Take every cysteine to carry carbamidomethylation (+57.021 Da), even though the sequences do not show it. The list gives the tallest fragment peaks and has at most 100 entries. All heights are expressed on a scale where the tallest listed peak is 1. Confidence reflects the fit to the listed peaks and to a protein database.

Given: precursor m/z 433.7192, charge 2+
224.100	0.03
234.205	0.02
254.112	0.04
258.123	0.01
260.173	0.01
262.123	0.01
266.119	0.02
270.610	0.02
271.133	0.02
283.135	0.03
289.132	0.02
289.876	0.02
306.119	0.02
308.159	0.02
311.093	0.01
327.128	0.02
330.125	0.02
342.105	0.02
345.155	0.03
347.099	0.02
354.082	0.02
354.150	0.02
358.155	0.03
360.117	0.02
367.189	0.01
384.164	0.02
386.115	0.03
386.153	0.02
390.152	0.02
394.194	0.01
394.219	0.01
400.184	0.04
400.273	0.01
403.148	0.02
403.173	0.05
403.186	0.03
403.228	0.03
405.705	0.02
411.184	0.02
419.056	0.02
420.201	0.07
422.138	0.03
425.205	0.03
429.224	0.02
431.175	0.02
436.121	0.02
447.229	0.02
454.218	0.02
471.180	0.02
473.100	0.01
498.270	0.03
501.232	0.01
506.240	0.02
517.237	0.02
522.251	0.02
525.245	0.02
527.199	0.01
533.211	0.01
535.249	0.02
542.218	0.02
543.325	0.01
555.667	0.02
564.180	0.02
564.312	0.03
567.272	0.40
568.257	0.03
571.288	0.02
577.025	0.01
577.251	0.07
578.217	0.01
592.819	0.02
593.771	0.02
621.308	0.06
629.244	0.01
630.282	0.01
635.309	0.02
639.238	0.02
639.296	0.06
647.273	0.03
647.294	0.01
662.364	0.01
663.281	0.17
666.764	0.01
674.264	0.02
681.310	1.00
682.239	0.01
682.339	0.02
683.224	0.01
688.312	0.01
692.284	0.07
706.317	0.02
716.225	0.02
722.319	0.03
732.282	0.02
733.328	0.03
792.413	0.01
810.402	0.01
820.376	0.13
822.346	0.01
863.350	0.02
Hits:
* GKNFNMR | 0.80
Neutral mass: 865.424 Da
Peak identities: {"420.201": "y3", "567.272": "y4", "681.310": "y5", "447.229": "b4", "289.132": "y2-NH3", "403.173": "y3-NH3", "283.135": "b3-NH3", "429.224": "b4-H2O", "425.205": "precursor-NH3²⁺"}

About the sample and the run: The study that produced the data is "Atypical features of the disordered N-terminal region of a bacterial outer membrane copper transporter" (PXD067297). Organism: Caulobacter vibrioides NA1000. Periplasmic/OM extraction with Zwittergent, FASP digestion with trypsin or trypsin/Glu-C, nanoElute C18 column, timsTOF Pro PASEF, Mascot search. Recorded for this sample: strain: NA1000; medium: PYE. enzyme=trypsin. Instrument of acquisition: timsTOF Pro.